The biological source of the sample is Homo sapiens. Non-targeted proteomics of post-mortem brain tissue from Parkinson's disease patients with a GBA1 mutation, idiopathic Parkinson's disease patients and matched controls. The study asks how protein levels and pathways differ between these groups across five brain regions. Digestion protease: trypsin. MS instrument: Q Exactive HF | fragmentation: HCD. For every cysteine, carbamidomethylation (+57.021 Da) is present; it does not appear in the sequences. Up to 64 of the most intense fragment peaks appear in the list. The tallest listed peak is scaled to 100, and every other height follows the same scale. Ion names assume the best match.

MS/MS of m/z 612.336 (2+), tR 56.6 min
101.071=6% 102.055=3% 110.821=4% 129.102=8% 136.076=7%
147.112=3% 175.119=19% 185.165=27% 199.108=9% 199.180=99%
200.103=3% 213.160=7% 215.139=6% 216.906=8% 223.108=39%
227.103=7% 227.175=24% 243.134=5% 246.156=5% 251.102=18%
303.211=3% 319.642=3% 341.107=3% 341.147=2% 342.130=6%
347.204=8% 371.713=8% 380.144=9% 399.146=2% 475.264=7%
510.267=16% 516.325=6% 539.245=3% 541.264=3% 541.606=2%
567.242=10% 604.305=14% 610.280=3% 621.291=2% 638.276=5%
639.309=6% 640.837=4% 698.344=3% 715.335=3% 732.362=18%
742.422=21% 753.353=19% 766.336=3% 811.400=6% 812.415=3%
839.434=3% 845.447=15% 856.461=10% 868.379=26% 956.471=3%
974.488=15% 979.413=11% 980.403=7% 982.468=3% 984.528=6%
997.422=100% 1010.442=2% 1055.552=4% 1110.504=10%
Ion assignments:
y1	175.119
y2	303.211
y4	516.325
y6	742.422
y6++	371.713
y7	856.461
y8	984.528
y9	1055.552
y7-NH3	839.434
immonium Q	101.071
immonium E	102.055
Sequences that fit:
  PAAQNPENVKR, 80%
Measured neutral mass: 1222.657 Da